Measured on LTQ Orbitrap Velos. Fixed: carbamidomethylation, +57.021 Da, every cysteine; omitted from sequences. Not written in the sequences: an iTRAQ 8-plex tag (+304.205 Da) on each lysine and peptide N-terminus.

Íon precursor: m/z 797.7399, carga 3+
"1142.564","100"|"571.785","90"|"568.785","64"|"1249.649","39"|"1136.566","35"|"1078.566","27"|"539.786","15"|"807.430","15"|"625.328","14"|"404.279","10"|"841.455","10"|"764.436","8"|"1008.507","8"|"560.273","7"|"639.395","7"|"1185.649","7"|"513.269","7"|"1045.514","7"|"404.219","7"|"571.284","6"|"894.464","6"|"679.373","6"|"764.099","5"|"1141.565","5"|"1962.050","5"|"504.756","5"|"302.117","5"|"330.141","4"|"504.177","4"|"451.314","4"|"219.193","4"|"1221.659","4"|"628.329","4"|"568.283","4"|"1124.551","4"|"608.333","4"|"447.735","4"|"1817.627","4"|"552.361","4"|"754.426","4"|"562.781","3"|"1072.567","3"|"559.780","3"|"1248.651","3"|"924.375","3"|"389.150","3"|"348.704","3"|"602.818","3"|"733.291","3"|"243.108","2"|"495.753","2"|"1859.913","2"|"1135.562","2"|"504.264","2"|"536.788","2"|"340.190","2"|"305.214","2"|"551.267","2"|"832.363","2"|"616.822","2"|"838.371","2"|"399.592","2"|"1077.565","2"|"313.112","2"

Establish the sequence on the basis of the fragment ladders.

The uncharged mass of the precursor at m/z 797.7399 (3+) is 2390.198 Da.

Series: y; read from: C-terminus; start: water plus a proton (19.018):
y1 451.314: +432.296 = K(+304.21)
y2 552.361: +101.047 = T
y3 639.395: +87.034 = S
y4 754.426: +115.031 = D
y5 841.455: +87.029 = S
y7 1045.514: +204.059 = perhaps G + M(+15.99) (order unknown)
y8 1142.564: +97.050 = P
Gap from the last y ion to MH+: 1248.64 = an unassigned stretch

b series, reading in from the N-terminus, initial value a proton (1.007):
b1 404.279: +403.272 = V with the terminal +304.21
b3 608.333: +204.054 = perhaps G + M(+15.99) (order unknown)
b4 679.373: +71.040 = A
b5 807.430: +128.057 = Q
b6 894.464: +87.034 = S
b7 1008.507: +114.043 = N
b8 1136.566: +128.059 = Q
b9 1249.649: +113.083 = L/I

Sequence with mass gaps: V[gap 204.054]AQSNQLP[gap 204.059]SDSTK. Mass does not tell L from I, so L stands for either.

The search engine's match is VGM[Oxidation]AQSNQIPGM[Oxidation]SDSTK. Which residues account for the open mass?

- GM[Oxidation]: calculated 204.057, observed 204.054
- GM[Oxidation]: calculated 204.057, observed 204.059
Its calculated mass is 2390.203 Da, and the precursor gives 2390.198.

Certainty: 0.99
Peaks accounted for: 1142.56 [y8]; 571.79 [y8++]; 1249.65 [b9]; 1136.57 [b8]; 1078.57 [y8-CH4SO]; 539.79 [y8-CH4SO++]; 807.43 [b5]; 404.28 [b1]; 841.46 [y5]; 1008.51 [b7]; 639.40 [y3]; 1185.65 [b9-CH4SO]; 1045.51 [y7]; 894.46 [b6]; 679.37 [b4]; 302.12 [int. PGM[Oxidation]]; 330.14 [int. QSN]; 504.18 [int. PGM[Oxidation]SD]; 451.31 [y1]; 1221.66 [a9]; 628.33 [y9++]; 1124.55 [y8-H2O]; 608.33 [b3]; 552.36 [y2]; 754.43 [y4]; 562.78 [y8-H2O++]; 1072.57 [b8-CH4SO]; 389.15 [int. PGM[Oxidation]S]; 243.11 [int. NQ]; 305.21 [intact tag]